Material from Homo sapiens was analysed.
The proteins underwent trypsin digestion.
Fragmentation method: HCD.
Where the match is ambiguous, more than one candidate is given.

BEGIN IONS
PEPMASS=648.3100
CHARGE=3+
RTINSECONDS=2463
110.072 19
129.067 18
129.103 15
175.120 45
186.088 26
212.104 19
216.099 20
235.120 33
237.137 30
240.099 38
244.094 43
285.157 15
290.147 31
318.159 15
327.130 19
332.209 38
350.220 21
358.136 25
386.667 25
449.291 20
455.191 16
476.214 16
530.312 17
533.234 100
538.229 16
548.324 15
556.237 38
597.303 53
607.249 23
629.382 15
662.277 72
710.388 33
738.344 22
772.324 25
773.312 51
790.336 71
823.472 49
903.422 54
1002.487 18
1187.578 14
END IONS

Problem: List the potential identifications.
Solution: (pyro)-QQSQTSIGQVIQEGGEDR [secure, 99%]

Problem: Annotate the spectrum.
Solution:
mz,ion
175.120,y1
186.088,internal-GQ
212.104,a2
216.099,internal-QS
240.099,b2
244.094,internal-EGG
285.157,internal-GQV
290.147,y2
327.130,b3
386.667,y7-H2O++
455.191,b4
476.214,y4
533.234,y5
538.229,b5-H2O
556.237,b5
662.277,y6
738.344,b7-H2O
772.324,y7-H2O
773.312,y7-NH3
790.336,y7
903.422,y8
1002.487,y9
1187.578,y11

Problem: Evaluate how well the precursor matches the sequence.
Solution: Error +2.8 ppm vs. calculated m/z 648.3082.

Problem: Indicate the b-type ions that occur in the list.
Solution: b2, b3, b4 and b5.

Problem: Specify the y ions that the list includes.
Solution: y1, y2, y4, y5, y6, y7, y8, y9 and y11.